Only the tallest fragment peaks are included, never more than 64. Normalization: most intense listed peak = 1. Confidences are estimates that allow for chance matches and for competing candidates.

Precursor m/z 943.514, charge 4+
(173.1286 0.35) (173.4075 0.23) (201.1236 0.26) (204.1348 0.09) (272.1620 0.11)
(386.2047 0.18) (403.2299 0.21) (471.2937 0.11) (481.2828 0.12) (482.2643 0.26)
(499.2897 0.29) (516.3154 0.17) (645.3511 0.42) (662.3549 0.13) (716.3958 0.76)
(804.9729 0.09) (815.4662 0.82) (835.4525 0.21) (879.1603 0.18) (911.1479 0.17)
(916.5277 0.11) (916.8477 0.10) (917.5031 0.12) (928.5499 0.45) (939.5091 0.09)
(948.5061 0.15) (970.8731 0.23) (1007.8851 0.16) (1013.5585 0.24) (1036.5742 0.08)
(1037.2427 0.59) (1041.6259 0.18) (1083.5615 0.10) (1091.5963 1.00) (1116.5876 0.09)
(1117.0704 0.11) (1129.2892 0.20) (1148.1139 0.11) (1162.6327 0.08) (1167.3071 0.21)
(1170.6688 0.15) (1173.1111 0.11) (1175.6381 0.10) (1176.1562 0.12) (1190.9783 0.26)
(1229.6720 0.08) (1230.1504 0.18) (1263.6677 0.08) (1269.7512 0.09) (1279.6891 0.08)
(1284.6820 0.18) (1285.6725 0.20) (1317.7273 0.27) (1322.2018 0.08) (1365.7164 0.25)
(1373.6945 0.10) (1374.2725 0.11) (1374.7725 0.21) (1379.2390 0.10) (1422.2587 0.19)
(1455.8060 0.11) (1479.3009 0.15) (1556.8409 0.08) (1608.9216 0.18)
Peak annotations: y(2) +GK = 204.13; y(5) +GAA = 403.23; y(6) +L = 516.32; y(7) +E = 645.35; y(8) +A = 716.40; y(9) +V = 815.47; y(10) +L = 928.55; y(11) +I = 1041.63; y(12) +E = 1170.67; y(13) +V = 1269.75; y(16) +PLE = 1608.92; y(16)^2 = 804.97; y(25)^2 = 1317.73; y(26)^2 +L = 1374.27; y(26)^3 = 916.53; y(27)^2 +Y = 1455.81; y(27)^3 = 970.87; y(28)^3 +Q = 1013.56; y(29)^3 +A = 1037.24; y(30)^3 +Y = 1091.60; y(31)^3 +L = 1129.29; y(32)^3 +N = 1167.31; y(33)^3 +A = 1190.98; b(2) +SL = 201.12; b(3) +A = 272.16; b(4) +N = 386.20; b(5) +L = 499.29; b(6) +Y = 662.35; b(24)^2 = 1365.72; b(25)^2 +I = 1422.26; b(25)^3 = 948.51; b(5)-H2O = 481.28; b(5)-NH3 = 482.26; a(2) = 173.13; a(5) = 471.29; y(26)^2+i = 1374.77
Best hit: SLANLYAQYLGQVFTHEVKPLEVEILVAELGAAGK
Estimated confidence: 0.99
Explained intensity: 73%; Bond coverage: 20 of 34; Observed mass: 3770.027 Da; Order not fixed by the main ion series: S1-L2, G11-K19, P20-E22, G31-A33, G34-K35

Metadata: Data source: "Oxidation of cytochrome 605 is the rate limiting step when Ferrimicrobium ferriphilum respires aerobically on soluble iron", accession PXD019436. The sample derives from Ferrimicrobium acidiphilum DSM 19497. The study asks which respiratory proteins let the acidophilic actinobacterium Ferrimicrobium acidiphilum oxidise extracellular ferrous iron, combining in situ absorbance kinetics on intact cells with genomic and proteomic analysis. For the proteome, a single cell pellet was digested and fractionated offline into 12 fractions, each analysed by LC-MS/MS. Experimental condition: strain: DSM 19497; material: cells. Proteins were proteolysed with trypsin. Fragment spectra were generated by HCD and measured on Orbitrap Fusion.